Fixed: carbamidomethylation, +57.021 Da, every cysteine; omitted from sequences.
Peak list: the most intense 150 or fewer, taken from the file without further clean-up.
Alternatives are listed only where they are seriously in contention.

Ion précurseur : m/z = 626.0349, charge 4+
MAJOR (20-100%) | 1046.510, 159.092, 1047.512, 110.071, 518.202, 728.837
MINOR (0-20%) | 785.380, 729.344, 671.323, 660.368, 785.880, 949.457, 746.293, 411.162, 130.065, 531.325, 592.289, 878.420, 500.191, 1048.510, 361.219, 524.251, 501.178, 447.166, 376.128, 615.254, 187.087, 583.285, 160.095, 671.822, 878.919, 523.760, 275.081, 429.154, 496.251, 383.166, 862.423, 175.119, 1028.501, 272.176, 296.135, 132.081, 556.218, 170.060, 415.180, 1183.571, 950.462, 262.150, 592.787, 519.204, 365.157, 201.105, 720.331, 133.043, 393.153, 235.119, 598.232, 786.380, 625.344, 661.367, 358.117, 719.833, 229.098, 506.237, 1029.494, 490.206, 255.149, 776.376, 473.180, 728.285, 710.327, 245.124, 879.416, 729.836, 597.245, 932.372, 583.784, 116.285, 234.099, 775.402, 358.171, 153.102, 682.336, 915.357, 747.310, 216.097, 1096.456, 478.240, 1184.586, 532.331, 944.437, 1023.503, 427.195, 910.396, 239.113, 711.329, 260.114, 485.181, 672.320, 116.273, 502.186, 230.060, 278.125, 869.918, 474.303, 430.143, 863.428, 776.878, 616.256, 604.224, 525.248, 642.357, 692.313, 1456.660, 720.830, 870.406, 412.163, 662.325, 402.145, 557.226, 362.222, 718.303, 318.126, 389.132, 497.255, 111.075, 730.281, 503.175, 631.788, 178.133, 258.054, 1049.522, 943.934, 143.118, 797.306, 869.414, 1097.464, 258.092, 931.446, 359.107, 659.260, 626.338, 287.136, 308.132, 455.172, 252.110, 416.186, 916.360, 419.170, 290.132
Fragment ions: y10 = 1046.510 | W immonium = 159.092 | y10 13C = 1047.512 | H immonium = 110.071 | b5 = 518.202 | y14 2+ = 728.837 | y15 2+ = 785.380 | y14 2+ 13C = 729.344 | y13 2+ = 671.323 | y6 = 660.368 | y15 2+ 13C = 785.880 | y9 = 949.457 | b7 = 746.293 | internal N[Deamidated]GTH = 411.162 | y5 = 531.325 | y11 2+ = 592.289 | y16 2+ = 878.420 | b5-H2O = 500.191 | y10 13C2 = 1048.510 | y3 = 361.219 | b5-NH3 = 501.178 | b4 = 447.166 | b3 = 376.128 | b6 = 615.254 | y11-H2O 2+ = 583.285 | W immonium 13C = 160.095 | y13 2+ 13C = 671.822 | y16 2+ 13C = 878.919 | y10 2+ = 523.760 | b2 = 275.081 | b4-H2O = 429.154 | y8 = 862.423 | y1 = 175.119 | y10-H2O = 1028.501 | internal GTH = 296.135 | internal PMW = 415.180 | y11 = 1183.571 | y9 13C = 950.462 | y2 = 262.150 | y11 2+ 13C = 592.787 | b5 13C = 519.204 | y14-H2O 2+ 13C = 720.331 | a1 = 133.043 | internal HP = 235.119 | b6-NH3 = 598.232 | y15 2+ 13C2 = 786.380 | y6 13C = 661.367 | b3-H2O = 358.117 | y14-H2O 2+ = 719.833 | a5 = 490.206 | y15-H2O 2+ = 776.376 | b7-H2O = 728.285 | y2-NH3 = 245.124 | y16 2+ 13C2 = 879.416 | b6-H2O = 597.245 | b8 = 932.372 | y11-H2O 2+ 13C = 583.784 | internal NTAA = 358.171 | b8-NH3 = 915.357 | internal NT = 216.097 | y5 13C = 532.331 | y17 2+ 13C = 944.437 | internal TH = 239.113 | y13 2+ 13C2 = 672.320 | b5-NH3 13C = 502.186 | internal GTH-H2O = 278.125 | y16-H2O 2+ 13C = 869.918 | y4 = 474.303 | b4-NH3 = 430.143 | y8 13C = 863.428 | y15-H2O 2+ 13C = 776.878 | b6 13C = 616.256 | y6-H2O = 642.357 | y14 = 1456.660 | y14-H2O 2+ 13C2 = 720.830 | internal N[Deamidated]GTH 13C = 412.163 | y3 13C = 362.222 | a7 = 718.303 | internal MW = 318.126 | internal SDEG = 389.132 | H immonium 13C = 111.075 | b2-NH3 = 258.054 | y10 13C3 = 1049.522 | y17 2+ = 943.934 | y16-H2O 2+ = 869.414 | y9-H2O = 931.446 | internal NTA = 287.136 | internal PMW 13C = 416.186 | b8-NH3 13C = 916.360 | a4 = 419.170 | internal MW-CO = 290.132
Possible peptides: {"CNTAAPMWLN[Deamidated]GTHPSSDEGIVSR": 0.99}
Modified residues: deamidation on N10
Backbone bonds with an ion: 19 of 22
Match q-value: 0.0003
Observed mass: 2500.110 Da

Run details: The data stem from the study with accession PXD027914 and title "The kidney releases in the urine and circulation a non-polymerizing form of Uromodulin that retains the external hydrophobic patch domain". Sample from Homo sapiens. Sample details: material: urine; method: Orbitrap Exploris 480, FAIMS 3 compensation voltages, 180 min gradient. For digestion, trypsin was used. These are HCD spectra.